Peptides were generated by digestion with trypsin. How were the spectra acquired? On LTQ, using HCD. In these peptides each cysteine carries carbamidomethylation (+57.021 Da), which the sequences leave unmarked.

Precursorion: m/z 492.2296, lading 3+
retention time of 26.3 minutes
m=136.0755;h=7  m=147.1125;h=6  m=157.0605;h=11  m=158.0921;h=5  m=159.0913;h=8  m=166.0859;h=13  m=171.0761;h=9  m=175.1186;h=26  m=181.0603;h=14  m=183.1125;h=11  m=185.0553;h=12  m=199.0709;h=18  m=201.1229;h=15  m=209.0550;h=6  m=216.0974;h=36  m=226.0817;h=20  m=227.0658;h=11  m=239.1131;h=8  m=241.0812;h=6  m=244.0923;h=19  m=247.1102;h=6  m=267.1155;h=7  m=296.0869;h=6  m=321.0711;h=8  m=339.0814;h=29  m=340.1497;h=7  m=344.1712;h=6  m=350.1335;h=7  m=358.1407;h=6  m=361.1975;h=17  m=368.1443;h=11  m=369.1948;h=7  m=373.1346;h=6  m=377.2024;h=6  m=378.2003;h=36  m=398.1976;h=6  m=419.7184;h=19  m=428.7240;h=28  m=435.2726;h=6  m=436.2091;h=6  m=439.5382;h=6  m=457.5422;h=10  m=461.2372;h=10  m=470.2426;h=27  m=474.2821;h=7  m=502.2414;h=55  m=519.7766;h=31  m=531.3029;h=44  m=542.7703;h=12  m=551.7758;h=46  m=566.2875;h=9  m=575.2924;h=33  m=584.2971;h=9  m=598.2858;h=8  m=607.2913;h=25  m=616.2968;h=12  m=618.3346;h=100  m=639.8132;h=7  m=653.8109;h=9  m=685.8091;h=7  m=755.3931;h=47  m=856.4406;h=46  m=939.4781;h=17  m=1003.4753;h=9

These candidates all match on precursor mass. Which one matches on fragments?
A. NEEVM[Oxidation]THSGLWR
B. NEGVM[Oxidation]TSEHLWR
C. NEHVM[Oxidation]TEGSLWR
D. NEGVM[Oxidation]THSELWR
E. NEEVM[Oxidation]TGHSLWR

Select A (NEEVM[Oxidation]THSGLWR). Counting the matched b and y ions gives 15 for A, 5 for B, 6 for C, 5 for D and 13 for E.

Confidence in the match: almost certain, 99%
Assigned peaks:
- y1-NH3+, 158.09
- imm. W, 159.09
- y1+, 175.12
- a2+, 216.10
- b2-H2O+, 226.08
- b2-NH3+, 227.07
- internal-TH, 239.11
- b2+, 244.09
- internal-VM[Oxidation], 247.11
- y2-NH3+, 344.17
- y2+, 361.20
- y6-H2O++, 369.19
- b3+, 373.13
- y6++, 378.20
- y7-H2O++, 419.72
- y7++, 428.72
- y8-CH4SO++, 470.24
- y3+, 474.28
- y8++, 502.24
- y9-CH4SO++, 519.78
- y4+, 531.30
- y9-H2O++, 542.77
- y9++, 551.78
- y10-CH4SO++, 584.30
- y10-H2O++, 607.29
- y10++, 616.30
- y5+, 618.33
- y6+, 755.39
- y7+, 856.44
- y8-CH4SO+, 939.48
- y8+, 1003.48